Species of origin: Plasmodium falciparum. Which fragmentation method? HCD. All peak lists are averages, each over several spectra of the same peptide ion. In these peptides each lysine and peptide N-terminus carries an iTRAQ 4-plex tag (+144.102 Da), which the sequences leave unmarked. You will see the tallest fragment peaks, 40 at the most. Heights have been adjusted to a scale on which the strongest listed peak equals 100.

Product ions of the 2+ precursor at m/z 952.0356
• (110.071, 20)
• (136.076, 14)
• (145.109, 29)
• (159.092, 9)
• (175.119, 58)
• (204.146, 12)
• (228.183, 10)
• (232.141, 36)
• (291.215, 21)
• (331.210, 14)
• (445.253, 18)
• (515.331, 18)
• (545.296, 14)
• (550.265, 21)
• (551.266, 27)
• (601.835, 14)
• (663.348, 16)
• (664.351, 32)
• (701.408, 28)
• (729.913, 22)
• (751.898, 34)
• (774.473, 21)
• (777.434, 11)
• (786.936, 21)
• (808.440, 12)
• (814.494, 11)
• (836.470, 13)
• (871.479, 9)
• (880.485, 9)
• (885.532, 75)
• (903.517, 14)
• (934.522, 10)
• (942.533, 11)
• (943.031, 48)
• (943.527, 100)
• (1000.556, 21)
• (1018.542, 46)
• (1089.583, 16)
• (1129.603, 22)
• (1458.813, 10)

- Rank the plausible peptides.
  SVNGKEDAIWNLLR
How sure: 0.99

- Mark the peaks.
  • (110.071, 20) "n/a"
• (136.076, 14) "n/a"
• (145.109, 29) "whole tag"
• (159.092, 9) "imm. W"
• (175.119, 58) "y1"
• (204.146, 12) "a1"
• (228.183, 10) "n/a"
• (232.141, 36) "b1"
• (291.215, 21) "n/a"
• (331.210, 14) "b2"
• (445.253, 18) "b3"
• (515.331, 18) "y4"
• (545.296, 14) "b8(2+)"
• (550.265, 21) "n/a"
• (551.266, 27) "n/a"
• (601.835, 14) "b9(2+)"
• (663.348, 16) "n/a"
• (664.351, 32) "n/a"
• (701.408, 28) "y5"
• (729.913, 22) "y11(2+)"
• (751.898, 34) "b11(2+)"
• (774.473, 21) "b5"
• (777.434, 11) "n/a"
• (786.936, 21) "y12(2+)"
• (808.440, 12) "b12(2+)"
• (814.494, 11) "y6"
• (836.470, 13) "y13(2+)"
• (871.479, 9) "n/a"
• (880.485, 9) "n/a"
• (885.532, 75) "y7"
• (903.517, 14) "b6"
• (934.522, 10) "n/a"
• (942.533, 11) "n/a"
• (943.031, 48) "precursor-H2O(2+)"
• (943.527, 100) "precursor-NH3(2+)"
• (1000.556, 21) "y8"
• (1018.542, 46) "b7"
• (1089.583, 16) "b8"
• (1129.603, 22) "y9"
• (1458.813, 10) "y11"

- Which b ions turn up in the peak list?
  b1, b2, b3, b5, b6, b7, b8, b9, b11 and b12.